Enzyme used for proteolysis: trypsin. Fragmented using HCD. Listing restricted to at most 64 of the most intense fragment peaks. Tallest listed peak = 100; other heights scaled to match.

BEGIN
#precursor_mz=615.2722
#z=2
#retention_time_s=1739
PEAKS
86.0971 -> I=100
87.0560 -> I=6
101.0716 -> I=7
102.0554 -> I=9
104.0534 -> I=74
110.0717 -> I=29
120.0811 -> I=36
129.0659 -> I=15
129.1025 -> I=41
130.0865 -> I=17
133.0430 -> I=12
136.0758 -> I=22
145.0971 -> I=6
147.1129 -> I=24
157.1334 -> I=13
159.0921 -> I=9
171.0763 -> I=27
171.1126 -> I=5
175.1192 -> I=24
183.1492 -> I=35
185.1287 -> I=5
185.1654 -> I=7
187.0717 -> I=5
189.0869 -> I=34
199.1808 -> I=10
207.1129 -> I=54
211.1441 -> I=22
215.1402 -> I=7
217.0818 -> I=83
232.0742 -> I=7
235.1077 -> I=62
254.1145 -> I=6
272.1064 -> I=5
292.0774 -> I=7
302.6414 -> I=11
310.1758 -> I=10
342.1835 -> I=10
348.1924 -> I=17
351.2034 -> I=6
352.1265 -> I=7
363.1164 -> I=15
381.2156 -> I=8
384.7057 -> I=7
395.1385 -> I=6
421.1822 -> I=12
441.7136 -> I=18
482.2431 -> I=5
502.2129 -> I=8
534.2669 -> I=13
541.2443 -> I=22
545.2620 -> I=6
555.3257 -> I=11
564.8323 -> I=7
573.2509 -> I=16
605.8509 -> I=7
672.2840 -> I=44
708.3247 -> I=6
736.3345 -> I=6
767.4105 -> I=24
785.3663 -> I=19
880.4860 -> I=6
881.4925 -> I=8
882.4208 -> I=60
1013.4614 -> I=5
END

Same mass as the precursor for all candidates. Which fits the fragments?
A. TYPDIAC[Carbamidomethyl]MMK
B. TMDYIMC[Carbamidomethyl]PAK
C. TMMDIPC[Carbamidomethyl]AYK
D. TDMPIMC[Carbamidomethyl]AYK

Candidate D. The number of matched b and y ions is 1 for A, 3 for B, 4 for C and 10 for D.

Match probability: 99%
Fragment ions:
86.0971  imm. L/I
104.0534  imm. M
129.1025  y1-H2O+
130.0865  y1-NH3+
133.0430  imm. C(cam)
136.0758  imm. Y
147.1129  y1+
183.1492  int. PI-CO
189.0869  a2+
207.1129  int. AY-CO
211.1441  int. PI
217.0818  b2+
232.0742  int. C[Carbamidomethyl]A
235.1077  int. AY
292.0774  int. MC[Carbamidomethyl]
310.1758  y2+
342.1835  int. MPI
363.1164  int. MC[Carbamidomethyl]A
381.2156  y3+
395.1385  int. C[Carbamidomethyl]AY
441.7136  y7++
502.2129  int. PIMC[Carbamidomethyl]
541.2443  y4+
573.2509  int. PIMC[Carbamidomethyl]A
672.2840  y5+
785.3663  y6+
882.4208  y7+
1013.4614  y8+